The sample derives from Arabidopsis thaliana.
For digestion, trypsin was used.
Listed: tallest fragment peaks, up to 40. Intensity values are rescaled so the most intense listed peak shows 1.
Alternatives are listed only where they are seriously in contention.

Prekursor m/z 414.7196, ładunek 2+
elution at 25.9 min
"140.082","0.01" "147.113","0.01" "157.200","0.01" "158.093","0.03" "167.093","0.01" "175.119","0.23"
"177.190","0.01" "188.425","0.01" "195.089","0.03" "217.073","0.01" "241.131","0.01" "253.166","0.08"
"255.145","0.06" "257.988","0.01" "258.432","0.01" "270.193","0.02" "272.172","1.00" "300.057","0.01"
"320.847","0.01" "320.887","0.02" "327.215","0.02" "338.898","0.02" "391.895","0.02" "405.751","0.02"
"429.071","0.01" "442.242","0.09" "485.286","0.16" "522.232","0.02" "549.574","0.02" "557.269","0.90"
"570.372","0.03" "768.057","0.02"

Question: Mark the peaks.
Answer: 175.119 = y1, 272.172 = y2, 270.193 = b2, 327.215 = b3, 442.242 = b4, 557.269 = b5, 158.093 = y1-NH3, 255.145 = y2-NH3, 253.166 = b2-NH3

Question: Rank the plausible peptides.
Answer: {"LRGDDPR": "98%"}

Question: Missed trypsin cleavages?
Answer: Total missed: 1 (after R2).

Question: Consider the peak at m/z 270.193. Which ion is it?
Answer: That peak, m/z 270.193, is b2: the first 2 residues (LR), charge 1+.

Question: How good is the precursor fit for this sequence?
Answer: We calculate m/z 414.7198, so the error is -0.4 ppm.